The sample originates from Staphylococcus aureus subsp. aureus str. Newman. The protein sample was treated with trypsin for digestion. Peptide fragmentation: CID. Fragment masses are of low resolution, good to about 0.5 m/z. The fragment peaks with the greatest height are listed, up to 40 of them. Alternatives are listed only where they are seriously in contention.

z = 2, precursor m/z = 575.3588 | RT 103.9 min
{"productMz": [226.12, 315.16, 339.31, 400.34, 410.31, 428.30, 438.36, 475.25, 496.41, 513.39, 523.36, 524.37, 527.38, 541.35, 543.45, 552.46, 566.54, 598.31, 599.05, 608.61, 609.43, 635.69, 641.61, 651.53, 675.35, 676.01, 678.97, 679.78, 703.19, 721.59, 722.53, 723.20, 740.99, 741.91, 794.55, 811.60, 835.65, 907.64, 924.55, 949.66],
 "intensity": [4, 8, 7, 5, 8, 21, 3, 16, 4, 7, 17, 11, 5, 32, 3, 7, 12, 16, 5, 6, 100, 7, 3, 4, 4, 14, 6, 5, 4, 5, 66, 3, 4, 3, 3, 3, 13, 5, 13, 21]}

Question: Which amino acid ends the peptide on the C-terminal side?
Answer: K = lysine.

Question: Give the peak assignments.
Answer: 226.12 = y2 +AK[Label:13C(6)15N(2)] | 339.31 = y3 +L | 438.36 = y4 +V | 552.46 = y5 +N | 609.43 = y6 +G | 722.53 = y7 +L | 835.65 = y8 +L | 949.66 = y9 +N | 475.25 = y9 2+ | 315.16 = b3 +SLN | 428.30 = b4 +L | 541.35 = b5 +L | 598.31 = b6 +G | 811.60 = b8 +NV | 924.55 = b9 +L | 410.31 = b4-H2O | 523.36 = b5-H2O | 794.55 = b8-NH3 | 907.64 = b9-NH3 | 400.34 = a4 | 513.39 = a5 | 566.54 = precursor-H2O 2+

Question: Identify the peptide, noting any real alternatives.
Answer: SLNLLGNVLAK[Label:13C(6)15N(2)] (confident)

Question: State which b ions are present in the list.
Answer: b3, b4, b5, b6, b8 and b9.

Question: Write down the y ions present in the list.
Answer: y2, y3, y4, y5, y6, y7, y8 and y9.